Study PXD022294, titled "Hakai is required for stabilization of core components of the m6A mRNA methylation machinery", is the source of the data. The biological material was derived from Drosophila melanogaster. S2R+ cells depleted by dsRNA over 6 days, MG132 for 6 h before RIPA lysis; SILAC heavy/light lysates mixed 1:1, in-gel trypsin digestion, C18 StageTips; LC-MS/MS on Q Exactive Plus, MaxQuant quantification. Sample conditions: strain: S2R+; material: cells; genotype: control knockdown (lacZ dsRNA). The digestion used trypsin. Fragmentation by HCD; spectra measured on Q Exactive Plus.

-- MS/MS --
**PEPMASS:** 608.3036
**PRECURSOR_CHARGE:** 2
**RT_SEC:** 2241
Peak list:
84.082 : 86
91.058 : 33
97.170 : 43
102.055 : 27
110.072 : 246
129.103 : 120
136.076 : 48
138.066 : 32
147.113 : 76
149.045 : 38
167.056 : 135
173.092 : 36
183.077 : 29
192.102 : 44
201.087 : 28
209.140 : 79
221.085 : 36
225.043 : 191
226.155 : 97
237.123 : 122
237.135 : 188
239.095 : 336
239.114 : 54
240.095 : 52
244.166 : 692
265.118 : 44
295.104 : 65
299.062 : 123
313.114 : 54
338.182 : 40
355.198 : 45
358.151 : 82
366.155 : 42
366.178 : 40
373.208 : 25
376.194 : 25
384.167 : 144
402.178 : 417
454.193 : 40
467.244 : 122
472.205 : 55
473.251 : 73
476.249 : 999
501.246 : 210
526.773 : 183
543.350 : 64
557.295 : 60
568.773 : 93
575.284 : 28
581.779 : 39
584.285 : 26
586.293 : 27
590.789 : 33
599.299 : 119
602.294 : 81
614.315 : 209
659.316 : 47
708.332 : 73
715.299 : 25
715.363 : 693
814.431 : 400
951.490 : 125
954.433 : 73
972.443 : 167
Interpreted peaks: y1 +K (147.113), y2 +P (244.166), y3 +E (373.208), y5 +PS (557.295), y6 +G (614.315), y7 +T (715.363), y8 +V (814.431), y9 +H (951.490), y9++ (476.249), y10++ +T (526.773), b2 +YT (265.118), b3 +H (402.178), b4 +V (501.246), b5 +T (602.294), b6 +G (659.316), b9 +PSE (972.443), y1-H2O (129.103), y2-H2O (226.155), y3-H2O (355.198), y9-H2O++ (467.244), b3-H2O (384.167), b5-H2O (584.285), b9-H2O (954.433), a2 (237.123), a4 (473.251), prec-H2O++ (599.299), int HV-CO (209.140), int HV (237.135), int TH (239.114), int THV (338.182), immonium K-NH3 (84.082), immonium E (102.055), immonium H (110.072), immonium Y (136.076)
Peptide candidates: {"YTHVTGPSEPK": "high"}
Chemical formula: C54H82N14O18
Calculated mass: 1214.5932 Da
Precursor mass error: -0.4 ppm
Bonds covered: 9 of 10
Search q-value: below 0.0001
Stretches of unproven order: P7-S8